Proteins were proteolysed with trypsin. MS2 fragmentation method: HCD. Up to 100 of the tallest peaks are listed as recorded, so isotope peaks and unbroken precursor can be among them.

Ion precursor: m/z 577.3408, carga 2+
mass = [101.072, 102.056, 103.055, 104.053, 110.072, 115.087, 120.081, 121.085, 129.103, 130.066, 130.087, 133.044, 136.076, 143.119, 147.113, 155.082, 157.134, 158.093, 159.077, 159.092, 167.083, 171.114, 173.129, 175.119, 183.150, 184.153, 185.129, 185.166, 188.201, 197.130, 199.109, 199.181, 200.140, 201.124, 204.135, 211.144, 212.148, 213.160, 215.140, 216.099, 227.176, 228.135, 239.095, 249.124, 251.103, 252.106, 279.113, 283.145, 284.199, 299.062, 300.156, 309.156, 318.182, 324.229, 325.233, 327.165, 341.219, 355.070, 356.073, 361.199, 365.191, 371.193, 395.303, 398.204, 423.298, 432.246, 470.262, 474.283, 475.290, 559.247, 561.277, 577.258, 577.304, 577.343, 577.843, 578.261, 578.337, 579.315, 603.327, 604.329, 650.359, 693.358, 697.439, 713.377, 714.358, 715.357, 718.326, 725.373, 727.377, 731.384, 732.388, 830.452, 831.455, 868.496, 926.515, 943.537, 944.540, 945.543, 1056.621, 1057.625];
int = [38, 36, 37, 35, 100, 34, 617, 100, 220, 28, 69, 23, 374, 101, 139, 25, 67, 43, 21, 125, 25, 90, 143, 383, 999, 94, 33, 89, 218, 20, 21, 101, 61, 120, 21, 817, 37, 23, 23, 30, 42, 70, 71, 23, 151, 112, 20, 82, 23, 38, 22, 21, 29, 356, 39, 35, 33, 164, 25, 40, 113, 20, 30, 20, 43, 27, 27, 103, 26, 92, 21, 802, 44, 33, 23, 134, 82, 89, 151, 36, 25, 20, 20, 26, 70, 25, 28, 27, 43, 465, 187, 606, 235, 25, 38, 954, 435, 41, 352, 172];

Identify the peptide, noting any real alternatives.
PLLVQELWR
Confidence in the match: near certain, 99%

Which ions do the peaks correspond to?
immonium Q at 101.072, immonium E at 102.056, y_1-NH3 at 158.093, immonium W at 159.092, y_1 at 175.119, a_2 at 183.150, a_2 13C at 184.153, internal LV-CO at 185.166, internal LL-CO at 199.181, internal VQ-CO at 200.140, b_2 at 211.144, b_2 13C at 212.148, internal LV at 213.160, internal LL at 227.176, internal VQ at 228.135, b_3 at 324.229, b_3 13C at 325.233, internal LVQ at 341.219, y_2 at 361.199, internal QEL at 371.193, a_4 at 395.303, b_4 at 423.298, internal LVQE at 470.262, y_3 at 474.283, y_3 13C at 475.290, parent++ at 577.343, parent++ 13C at 577.843, y_4 at 603.327, y_4 13C at 604.329, y_5-H2O at 713.377, y_5-NH3 at 714.358, y_5-NH3 13C at 715.357, y_5 at 731.384, y_5 13C at 732.388, y_6 at 830.452, y_6 13C at 831.455, y_7-NH3 at 926.515, y_7 at 943.537, y_7 13C at 944.540, y_7 13C2 at 945.543, y_8 at 1056.621, y_8 13C at 1057.625

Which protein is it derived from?
Ras-interacting protein 1 (RASIP1, Q5U651), residues 235 to 243.

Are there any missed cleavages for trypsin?
It has none.

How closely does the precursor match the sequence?
The calculated m/z is 577.3400, so the error is +1.3 ppm.

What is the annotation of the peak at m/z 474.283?
mz=474.283; ion=y_3; description=the last 3 residues (LWR), charge 1+